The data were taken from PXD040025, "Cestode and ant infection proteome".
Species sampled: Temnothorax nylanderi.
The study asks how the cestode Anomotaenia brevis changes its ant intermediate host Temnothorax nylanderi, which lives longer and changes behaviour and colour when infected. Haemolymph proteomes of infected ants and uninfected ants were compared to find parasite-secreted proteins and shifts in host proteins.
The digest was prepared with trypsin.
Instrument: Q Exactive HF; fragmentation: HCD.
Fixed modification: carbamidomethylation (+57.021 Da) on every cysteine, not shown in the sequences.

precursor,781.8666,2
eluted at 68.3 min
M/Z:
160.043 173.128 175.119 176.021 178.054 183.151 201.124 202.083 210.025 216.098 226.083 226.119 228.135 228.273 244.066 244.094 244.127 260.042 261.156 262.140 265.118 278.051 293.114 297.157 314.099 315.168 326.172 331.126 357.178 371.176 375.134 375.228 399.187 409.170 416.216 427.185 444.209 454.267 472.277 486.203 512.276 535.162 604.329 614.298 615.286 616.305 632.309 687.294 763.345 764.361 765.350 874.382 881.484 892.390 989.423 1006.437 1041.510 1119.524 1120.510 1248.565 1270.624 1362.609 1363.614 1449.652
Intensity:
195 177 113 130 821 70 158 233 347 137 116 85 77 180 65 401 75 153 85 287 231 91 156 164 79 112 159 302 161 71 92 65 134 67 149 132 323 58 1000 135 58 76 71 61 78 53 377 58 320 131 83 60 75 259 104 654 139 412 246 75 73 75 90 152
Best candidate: ISNELNEMCPLDK
Est. probability: 0.99
Alternative assignments: none in contention
PTMs: only the fixed ones
Monoisotopic mass: 1561.7116 Da
Precursor mass error: +4.5 ppm
Bonds covered: 11 of 12
Precursor neutral mass: 1561.719 Da
Stretches of unproven order: D12-K13
Peak assignments: a2 = 173.128 | b2 = 201.124 | int(SN) = 202.083 | int(NE-CO) = 216.098 | int(NE-H2O) = 226.083 | int(LN) = 228.135 | int(NE) = 244.094 | y2-H2O = 244.127 | y2 = 262.140 | b3-H2O = 297.157 | b3 = 315.168 | int(PLD) = 326.172 | int(SNE) = 331.126 | int(NEL) = 357.178 | int(CPL) = 371.176 | int(NEM) = 375.134 | y3 = 375.228 | a4 = 416.216 | b4-NH3 = 427.185 | b4 = 444.209 | y4-H2O = 454.267 | y4 = 472.277 | int(CPLD) = 486.203 | int(NEMC) = 535.162 | y5-H2O = 614.298 | y5-NH3 = 615.286 | y5 = 632.309 | y6 = 763.345 | y7-H2O = 874.382 | y7 = 892.390 | y8-NH3 = 989.423 | y8 = 1006.437 | y9 = 1119.524 | y10 = 1248.565 | y11 = 1362.609 | y11 M+1 = 1363.614 | y12 = 1449.652